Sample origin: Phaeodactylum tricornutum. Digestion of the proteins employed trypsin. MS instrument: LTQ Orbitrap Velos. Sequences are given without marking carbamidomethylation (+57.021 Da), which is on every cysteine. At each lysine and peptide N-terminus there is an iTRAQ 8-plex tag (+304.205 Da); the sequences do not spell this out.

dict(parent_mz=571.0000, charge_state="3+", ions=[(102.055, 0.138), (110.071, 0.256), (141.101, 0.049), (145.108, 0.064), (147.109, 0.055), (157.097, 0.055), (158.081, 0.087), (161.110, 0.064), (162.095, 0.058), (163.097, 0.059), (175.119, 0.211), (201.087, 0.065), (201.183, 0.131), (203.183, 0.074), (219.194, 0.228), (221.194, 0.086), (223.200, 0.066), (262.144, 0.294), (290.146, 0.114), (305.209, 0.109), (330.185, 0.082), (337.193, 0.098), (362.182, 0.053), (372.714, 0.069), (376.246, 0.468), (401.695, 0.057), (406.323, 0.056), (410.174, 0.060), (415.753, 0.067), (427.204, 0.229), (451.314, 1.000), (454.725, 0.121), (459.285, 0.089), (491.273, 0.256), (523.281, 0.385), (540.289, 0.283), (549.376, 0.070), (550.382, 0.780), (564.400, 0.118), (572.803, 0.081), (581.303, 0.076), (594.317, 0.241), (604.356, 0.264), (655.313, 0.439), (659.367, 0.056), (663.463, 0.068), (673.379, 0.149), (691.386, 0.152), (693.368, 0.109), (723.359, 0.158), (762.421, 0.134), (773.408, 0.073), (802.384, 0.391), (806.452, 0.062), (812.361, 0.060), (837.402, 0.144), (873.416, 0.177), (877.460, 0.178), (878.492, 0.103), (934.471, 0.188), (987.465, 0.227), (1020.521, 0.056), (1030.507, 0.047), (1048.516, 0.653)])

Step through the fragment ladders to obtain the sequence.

The precursor ion (m/z 571.0000, charge 3+) has a neutral mass of 1709.978 Da.

Starting from water plus a proton (19.018), the y series reads from the C-terminus:
y1 451.314: +432.296 = K(+304.21)
y2 550.382: +99.068 = V
y3 663.463: +113.081 = L/I
MH+ minus the last y ion: 1047.52 = a stretch that the mass alone does not identify

Start at 1.007 (a proton) and follow the b series from the N-terminus:
b(n) 491.273: +490.266 = perhaps W, or A + D, or E + G, after taking off the terminal +304.21 (order unknown)
b(n) 604.356: +113.083 = L/I
b(n) 691.386: +87.030 = S
b(n) 762.421: +71.035 = A
b(n) 934.471: +172.050 = perhaps D + G (order unknown)
b(n) 1048.516: +114.045 = N
Last b -> MH+ - H2O (whole peptide): 644.46 = a stretch that the mass alone does not identify

Result: [gap 490.266]LSA[gap 172.050]NLVK, incomplete where a mass is shown. Any L could be I.

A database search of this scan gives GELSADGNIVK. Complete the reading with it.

490.266: [iTRAQ8plex]-GE, 490.269 by calculation
172.050: DG, 172.048 by calculation
Peptide mass: 1709.977 Da (calculated).

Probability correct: 99%
Fragment ions: 451.314 [y1+] | 550.382 [y2+] | 663.463 [y3+] | 491.273 [b2+] | 604.356 [b3+] | 691.386 [b4+] | 762.421 [b5+] | 934.471 [b7+] | 1048.516 [b8+] | 673.379 [b4-H2O+] | 1030.507 [b8-H2O+] | 1020.521 [a8+] | 102.055 [immonium E] | 305.209 [tag ion]